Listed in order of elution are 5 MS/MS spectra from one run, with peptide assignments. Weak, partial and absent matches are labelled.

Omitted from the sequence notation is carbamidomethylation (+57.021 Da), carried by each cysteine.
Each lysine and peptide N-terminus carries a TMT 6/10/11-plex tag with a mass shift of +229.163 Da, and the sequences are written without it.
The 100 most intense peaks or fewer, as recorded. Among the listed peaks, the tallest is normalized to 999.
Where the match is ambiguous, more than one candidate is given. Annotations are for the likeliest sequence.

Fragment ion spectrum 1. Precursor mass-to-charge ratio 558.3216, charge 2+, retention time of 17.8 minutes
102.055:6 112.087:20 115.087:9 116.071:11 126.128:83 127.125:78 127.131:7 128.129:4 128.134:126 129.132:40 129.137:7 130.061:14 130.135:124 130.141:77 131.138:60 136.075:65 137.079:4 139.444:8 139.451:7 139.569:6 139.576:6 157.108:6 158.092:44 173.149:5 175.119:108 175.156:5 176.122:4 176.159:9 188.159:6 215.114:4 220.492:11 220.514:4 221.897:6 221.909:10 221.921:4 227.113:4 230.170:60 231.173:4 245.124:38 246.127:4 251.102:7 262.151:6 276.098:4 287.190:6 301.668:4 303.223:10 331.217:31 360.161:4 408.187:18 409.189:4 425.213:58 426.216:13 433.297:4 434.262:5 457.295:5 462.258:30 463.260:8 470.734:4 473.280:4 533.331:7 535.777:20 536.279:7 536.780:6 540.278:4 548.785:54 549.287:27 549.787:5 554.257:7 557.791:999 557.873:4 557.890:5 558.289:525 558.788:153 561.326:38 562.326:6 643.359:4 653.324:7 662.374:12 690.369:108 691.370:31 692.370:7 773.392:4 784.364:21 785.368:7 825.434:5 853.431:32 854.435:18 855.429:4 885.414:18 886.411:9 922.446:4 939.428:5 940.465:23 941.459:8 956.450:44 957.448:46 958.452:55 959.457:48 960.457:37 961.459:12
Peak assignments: none made
Rank 1: no reliable match
Some peaks fit a peptide that may have been co-isolated: TMVEYSR, 2+, precursor 557.79. Ions: 175.119 y1, 262.151 y2, 425.213 y3, 462.258 b2, 554.257 y4, 561.326 b3, 653.324 y5, 690.369 b4, 784.364 y6, 853.431 b5, 940.465 b6

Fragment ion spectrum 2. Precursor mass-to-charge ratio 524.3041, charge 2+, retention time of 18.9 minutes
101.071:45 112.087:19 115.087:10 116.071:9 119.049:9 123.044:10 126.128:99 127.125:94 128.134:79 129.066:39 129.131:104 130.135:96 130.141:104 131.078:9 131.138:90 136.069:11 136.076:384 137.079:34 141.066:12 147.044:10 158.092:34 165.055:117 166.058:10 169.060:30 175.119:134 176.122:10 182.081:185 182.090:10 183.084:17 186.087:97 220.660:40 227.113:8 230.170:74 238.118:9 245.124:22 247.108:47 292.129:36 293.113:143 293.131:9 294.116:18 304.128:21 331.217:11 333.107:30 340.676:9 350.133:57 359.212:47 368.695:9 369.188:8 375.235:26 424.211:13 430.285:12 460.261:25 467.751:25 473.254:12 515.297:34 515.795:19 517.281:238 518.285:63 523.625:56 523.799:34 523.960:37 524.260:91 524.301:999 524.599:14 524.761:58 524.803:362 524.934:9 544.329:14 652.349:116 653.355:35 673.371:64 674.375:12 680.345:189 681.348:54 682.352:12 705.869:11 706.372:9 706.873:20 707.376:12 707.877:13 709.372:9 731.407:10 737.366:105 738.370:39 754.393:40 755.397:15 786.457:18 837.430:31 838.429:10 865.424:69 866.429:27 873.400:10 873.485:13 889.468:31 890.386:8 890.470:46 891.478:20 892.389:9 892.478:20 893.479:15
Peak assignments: 175.119 y1, 375.235 y3, 731.407 y6, 430.285 b2, 544.329 b3, 673.371 b4, 786.457 b5, 873.485 b6, 158.092 y1-NH3, 245.124 y2-NH3, 515.297 p-H2O 2+, 524.301 p 2+, 112.087 imm. R-NH3, 230.170 intact tag, 126.128 reporter ion, 127.125 reporter ion, 128.134 reporter ion, 129.131 reporter ion, 130.135 reporter ion, 130.141 reporter ion, 131.138 reporter ion, 176.122 y1 isotope, 515.795 p-H2O 2+ isotope, 524.803 p 2+ isotope, 674.375 b4 isotope
Rank 1: SINELSR - 0.65

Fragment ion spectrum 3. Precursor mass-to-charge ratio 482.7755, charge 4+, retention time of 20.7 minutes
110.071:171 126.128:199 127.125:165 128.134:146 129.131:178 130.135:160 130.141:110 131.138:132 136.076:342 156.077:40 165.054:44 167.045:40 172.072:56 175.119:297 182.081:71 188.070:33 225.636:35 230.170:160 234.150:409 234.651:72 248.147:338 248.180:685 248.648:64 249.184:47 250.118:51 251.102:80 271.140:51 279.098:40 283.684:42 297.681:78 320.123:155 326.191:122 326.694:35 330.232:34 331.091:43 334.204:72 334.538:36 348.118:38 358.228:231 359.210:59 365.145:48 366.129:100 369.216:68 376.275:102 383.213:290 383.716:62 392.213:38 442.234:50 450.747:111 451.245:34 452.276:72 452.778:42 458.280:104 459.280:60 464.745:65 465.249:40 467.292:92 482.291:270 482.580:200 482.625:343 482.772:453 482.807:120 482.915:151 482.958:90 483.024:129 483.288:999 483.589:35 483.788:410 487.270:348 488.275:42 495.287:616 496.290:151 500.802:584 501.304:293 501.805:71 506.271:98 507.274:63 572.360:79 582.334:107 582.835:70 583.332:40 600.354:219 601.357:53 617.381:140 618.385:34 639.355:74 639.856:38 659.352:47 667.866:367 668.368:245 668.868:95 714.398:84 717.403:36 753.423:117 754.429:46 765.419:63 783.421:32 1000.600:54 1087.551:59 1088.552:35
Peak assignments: none made
Rank 1: no peptide assigned

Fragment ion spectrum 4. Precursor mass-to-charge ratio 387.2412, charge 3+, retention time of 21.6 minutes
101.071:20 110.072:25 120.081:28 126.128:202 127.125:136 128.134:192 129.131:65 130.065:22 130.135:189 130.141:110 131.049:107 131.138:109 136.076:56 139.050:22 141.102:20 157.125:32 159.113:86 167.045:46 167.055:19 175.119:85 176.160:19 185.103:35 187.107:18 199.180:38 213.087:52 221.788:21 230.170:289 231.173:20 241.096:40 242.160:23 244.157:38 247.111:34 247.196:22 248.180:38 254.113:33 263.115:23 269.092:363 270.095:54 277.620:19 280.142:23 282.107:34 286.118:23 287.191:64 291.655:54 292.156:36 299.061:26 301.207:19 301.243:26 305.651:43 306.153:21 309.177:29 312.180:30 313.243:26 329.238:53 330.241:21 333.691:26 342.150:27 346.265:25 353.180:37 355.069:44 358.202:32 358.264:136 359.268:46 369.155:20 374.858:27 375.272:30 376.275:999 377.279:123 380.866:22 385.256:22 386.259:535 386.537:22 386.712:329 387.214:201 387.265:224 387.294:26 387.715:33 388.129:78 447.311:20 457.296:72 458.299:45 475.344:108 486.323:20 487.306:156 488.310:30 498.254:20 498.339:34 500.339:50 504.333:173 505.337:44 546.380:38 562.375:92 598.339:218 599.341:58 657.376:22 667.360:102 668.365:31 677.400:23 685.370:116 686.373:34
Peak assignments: 376.275 y1, 475.344 y2, 562.375 y3, 677.400 y4, 287.191 b1, 598.339 b4, 685.370 b5, 667.360 b5-H2O, 358.264 a2, 657.376 a5, 230.170 intact tag, 126.128 reporter ion, 127.125 reporter ion, 128.134 reporter ion, 129.131 reporter ion, 130.135 reporter ion, 130.141 reporter ion, 131.138 reporter ion, 231.173 intact tag isotope, 359.268 a2 isotope, 377.279 y1 isotope, 599.341 b4 isotope, 668.365 b5-H2O isotope, 686.373 b5 isotope
Rank 1: GVPDSVK - 0.75

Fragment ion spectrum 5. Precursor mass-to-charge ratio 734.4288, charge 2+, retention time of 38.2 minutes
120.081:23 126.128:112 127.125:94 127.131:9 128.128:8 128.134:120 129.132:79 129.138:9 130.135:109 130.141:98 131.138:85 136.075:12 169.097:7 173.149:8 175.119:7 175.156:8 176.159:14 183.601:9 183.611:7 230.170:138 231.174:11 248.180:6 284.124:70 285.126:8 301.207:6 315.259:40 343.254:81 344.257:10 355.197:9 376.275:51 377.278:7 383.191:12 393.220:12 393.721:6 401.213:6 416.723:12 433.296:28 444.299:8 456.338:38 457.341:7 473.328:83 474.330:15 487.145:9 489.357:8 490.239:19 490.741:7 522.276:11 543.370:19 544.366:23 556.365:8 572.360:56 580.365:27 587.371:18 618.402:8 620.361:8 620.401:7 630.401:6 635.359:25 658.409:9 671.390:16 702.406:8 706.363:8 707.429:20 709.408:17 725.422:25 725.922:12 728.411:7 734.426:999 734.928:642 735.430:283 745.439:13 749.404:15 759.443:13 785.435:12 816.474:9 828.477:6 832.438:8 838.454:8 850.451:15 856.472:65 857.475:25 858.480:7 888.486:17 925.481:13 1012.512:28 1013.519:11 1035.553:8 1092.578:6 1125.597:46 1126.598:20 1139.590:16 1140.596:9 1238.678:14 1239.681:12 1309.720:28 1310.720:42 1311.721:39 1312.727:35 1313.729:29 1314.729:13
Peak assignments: 376.275 y1, 489.357 y2, 618.402 y3, 301.207 b1, 850.451 b6, 1092.578 b8, 832.438 b6-H2O, 725.422 p-H2O 2+, 734.426 p 2+, 136.075 imm. Y, 230.170 intact tag, 126.128 reporter ion, 127.125 reporter ion, 127.131 reporter ion, 128.128 reporter ion, 128.134 reporter ion, 129.132 reporter ion, 129.138 reporter ion, 130.135 reporter ion, 130.141 reporter ion, 131.138 reporter ion, 231.174 intact tag isotope, 377.278 y1 isotope, 725.922 p-H2O 2+ isotope, 734.928 p 2+ isotope, 735.430 p 2+ 2nd isotope
Rank 1: ASAYLDELK - 0.70
Likely also present: QIEQGAPADVFASANPK, 3+, precursor 734.41. Ions: 473.328 y2, 587.371 y3, 658.409 y4, 728.411 b4, 745.439 y5, 785.435 b5, 816.474 y6, 856.472 b6, 1139.590 b9

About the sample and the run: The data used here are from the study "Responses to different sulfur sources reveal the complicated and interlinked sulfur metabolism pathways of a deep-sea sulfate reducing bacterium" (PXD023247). Organism of origin: Oceanidesulfovibrio marinus. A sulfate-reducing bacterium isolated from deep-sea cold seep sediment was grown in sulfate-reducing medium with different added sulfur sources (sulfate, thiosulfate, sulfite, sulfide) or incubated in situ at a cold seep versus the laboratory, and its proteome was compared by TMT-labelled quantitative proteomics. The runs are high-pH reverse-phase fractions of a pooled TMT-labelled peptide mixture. The sample: run type: fraction series; strain: CS1; material: cells. enzyme=trypsin. Acquisition: HCD on Q Exactive Plus.